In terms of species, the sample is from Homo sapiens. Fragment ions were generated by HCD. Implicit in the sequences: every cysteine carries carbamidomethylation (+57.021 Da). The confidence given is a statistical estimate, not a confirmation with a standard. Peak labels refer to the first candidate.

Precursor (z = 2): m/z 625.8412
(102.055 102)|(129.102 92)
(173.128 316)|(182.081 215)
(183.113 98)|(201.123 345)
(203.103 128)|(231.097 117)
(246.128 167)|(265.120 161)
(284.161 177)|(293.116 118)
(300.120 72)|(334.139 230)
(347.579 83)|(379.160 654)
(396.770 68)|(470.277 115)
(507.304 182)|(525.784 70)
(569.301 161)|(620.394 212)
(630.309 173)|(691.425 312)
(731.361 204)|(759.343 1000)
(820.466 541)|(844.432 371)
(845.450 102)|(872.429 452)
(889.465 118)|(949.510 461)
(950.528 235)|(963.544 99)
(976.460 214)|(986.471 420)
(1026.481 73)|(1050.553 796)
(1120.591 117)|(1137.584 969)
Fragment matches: y4 at 507.30; y5 +I at 620.39; y6 +A at 691.43; y7 +E at 820.47; y8 +E at 949.51; y9 +T at 1050.55; y9²⁺ at 525.78; y10 +S at 1137.58; y10²⁺ at 569.30; b2 +IS at 201.12; b2-H2O at 183.11; b3-H2O at 284.16; a2 at 173.13; internal TE-CO at 203.10; internal TE at 231.10; immonium E at 102.06
Call: ISTEEAIRKGF
Probability correct: 99%
Alternatives: none in contention
Modifications: none
Calculated monoisotopic mass: 1249.6667 Da
Precursor mass error: +1.0 ppm
Bonds covered: 7 of 10
Measured neutral mass: 1249.668 Da